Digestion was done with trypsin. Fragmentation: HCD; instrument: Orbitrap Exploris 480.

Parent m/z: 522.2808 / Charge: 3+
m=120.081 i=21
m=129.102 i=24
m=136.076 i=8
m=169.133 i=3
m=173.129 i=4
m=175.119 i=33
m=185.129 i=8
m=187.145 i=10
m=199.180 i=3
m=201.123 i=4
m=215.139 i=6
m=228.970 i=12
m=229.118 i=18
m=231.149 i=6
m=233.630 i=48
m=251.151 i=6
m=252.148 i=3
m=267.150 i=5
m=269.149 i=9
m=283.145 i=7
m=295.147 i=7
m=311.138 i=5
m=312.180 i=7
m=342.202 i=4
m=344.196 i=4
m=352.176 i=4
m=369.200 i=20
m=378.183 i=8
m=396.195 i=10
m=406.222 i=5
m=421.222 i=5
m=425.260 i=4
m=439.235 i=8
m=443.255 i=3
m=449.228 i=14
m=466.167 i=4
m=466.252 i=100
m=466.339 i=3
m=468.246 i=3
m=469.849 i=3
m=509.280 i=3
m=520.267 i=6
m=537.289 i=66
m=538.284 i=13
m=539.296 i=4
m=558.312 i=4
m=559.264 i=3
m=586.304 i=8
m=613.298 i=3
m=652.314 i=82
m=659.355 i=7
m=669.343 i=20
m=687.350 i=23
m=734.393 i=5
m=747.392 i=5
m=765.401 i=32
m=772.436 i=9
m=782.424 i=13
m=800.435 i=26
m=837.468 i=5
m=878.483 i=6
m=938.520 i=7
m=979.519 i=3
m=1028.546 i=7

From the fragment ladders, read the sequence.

For precursor m/z 522.2808 and charge 3+: neutral mass 1563.821 Da.

y series, read from the C-terminus, starting from water plus a proton (19.018):
y1 175.119: +156.101 = R
y2 312.180: +137.061 = H
y3 369.200: +57.020 = G
y4 466.252: +97.052 = P
y5 537.289: +71.037 = A
y6 652.314: +115.025 = D
y7 765.401: +113.087 = L/I
y8 878.483: +113.082 = L/I
Final y -> MH+: 686.34 = a gap that this step does not resolve

The b ions, taken from the N-terminus, build up from a proton (1.007):
b(n) 439.235: +438.228 = a gap that this step does not resolve
b(n) 586.304: +147.069 = F
b(n) 687.350: +101.046 = T
b(n) 800.435: +113.085 = L/I
b(n) 1028.546: +228.111 = maybe D + L/I, or E + V, or M + P; order not shown

From these steps alone: (438.228 Da)FTLLDAPGHR. Leu and Ile weigh the same, so both are written L.

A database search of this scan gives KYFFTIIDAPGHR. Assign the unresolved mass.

438.228 Da is KYF, whose residues add up to 438.227.
Calculated mass 1563.820 Da; observed 1563.821 Da.

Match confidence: 99%
Assigned peaks: 175.12 [y1] | 312.18 [y2] | 369.20 [y3] | 466.25 [y4] | 233.63 [y4²⁺] | 537.29 [y5] | 269.15 [y5²⁺] | 652.31 [y6] | 765.40 [y7] | 878.48 [y8] | 439.24 [b3] | 586.30 [b4] | 687.35 [b5] | 800.44 [b6] | 1028.55 [b8] | 352.18 [y3-NH3] | 449.23 [y4-NH3] | 520.27 [y5-NH3] | 747.39 [y7-H2O] | 421.22 [b3-H2O] | 669.34 [b5-H2O] | 782.42 [b6-H2O] | 558.31 [a4] | 659.36 [a5] | 772.44 [a6] | 187.15 [internal TI-CO] | 201.12 [internal ID-CO] | 215.14 [internal TI] | 229.12 [internal ID] | 267.15 [internal FF-CO] | 283.15 [internal YF-CO] | 295.15 [internal FF] | 311.14 [internal YF] | 342.20 [internal IID] | 378.18 [internal FFT-H2O] | 396.20 [internal FFT] | 120.08 [F immonium] | 136.08 [Y immonium]